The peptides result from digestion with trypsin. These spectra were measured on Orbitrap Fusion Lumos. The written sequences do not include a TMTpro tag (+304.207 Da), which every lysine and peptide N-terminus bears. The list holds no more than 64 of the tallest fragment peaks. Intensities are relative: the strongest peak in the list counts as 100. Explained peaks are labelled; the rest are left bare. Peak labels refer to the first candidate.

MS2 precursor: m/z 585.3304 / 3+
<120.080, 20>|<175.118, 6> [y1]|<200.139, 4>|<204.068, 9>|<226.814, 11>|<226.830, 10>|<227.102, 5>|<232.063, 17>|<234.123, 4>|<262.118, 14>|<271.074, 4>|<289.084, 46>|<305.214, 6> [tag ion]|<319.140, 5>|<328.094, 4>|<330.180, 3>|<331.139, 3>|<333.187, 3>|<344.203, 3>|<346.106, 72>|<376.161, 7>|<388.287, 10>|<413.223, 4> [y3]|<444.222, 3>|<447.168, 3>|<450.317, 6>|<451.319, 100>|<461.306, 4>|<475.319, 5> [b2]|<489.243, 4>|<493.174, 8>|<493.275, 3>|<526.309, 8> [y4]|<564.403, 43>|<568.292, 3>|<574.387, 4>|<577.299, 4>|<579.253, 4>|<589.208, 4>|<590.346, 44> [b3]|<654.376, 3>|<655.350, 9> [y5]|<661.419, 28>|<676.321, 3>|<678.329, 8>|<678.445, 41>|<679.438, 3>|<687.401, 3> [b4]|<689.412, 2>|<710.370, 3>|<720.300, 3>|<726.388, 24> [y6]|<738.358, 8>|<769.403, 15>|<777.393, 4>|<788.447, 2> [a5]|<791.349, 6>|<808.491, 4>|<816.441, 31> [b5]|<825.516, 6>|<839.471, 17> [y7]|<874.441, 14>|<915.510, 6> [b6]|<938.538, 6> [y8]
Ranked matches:
* GLDPEVIAEITHR - 99%
Modifications: only the fixed ones
Molecular formula: C71[13C]7H129N19[15N]2O24
Error: -0.1 ppm
Matched intensity: 22%
Precursor neutral mass: 1752.969 Da
Residues whose order the peaks leave open: G1-L2, T11-H12